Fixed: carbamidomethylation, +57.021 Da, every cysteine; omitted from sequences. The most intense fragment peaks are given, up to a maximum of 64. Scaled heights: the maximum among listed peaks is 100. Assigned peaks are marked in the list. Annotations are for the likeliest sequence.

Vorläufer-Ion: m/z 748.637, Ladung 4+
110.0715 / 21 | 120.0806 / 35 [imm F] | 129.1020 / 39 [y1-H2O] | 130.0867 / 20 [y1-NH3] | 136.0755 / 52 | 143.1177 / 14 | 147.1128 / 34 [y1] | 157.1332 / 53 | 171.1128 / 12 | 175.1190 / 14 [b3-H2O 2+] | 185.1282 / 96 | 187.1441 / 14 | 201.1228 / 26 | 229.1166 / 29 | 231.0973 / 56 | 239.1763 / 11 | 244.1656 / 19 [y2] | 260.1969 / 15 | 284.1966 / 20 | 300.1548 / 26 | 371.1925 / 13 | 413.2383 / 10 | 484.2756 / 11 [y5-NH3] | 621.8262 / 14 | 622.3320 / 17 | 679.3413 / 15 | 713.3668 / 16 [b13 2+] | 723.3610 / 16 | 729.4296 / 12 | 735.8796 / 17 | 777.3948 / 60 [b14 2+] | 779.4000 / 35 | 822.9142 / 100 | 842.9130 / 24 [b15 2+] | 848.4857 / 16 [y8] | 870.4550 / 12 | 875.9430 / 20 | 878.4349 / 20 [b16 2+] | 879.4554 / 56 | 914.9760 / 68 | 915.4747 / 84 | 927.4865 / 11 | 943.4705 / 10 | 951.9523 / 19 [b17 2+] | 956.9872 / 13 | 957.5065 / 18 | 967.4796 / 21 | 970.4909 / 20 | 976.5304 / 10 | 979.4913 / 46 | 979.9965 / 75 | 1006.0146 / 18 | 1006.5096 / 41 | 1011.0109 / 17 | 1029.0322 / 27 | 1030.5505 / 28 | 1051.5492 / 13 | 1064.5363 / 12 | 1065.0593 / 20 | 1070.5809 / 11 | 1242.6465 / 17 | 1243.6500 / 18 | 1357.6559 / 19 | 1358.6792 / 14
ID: LRPDRVAMQDATAQMAM(+15.99)LQFISSGLPK
Probability: 90%
Matched intensity: 19%
Backbone bonds with an ion: 8 of 26
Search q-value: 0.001
Protein match: Aconitate hydratase, mitochondrial (Aco2, Q99KI0)
Residues: 91-117
Species: Mus musculus
Neutral mass: 2990.519 Da
Order not shown by the fragments: L1-A13, L18-Q19, F20-L25

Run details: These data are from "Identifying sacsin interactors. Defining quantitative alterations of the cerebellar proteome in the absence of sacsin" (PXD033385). Species listed for the study: Homo sapiens and Mus musculus. Conditions of this sample: strain: C57BL/6; material: cerebellum; genotype: Sacs knockout; extract: whole tissue lysate (8 M urea); method: Orbitrap Exploris 480. The proteins were cleaved with trypsin. Method used for fragmentation: HCD.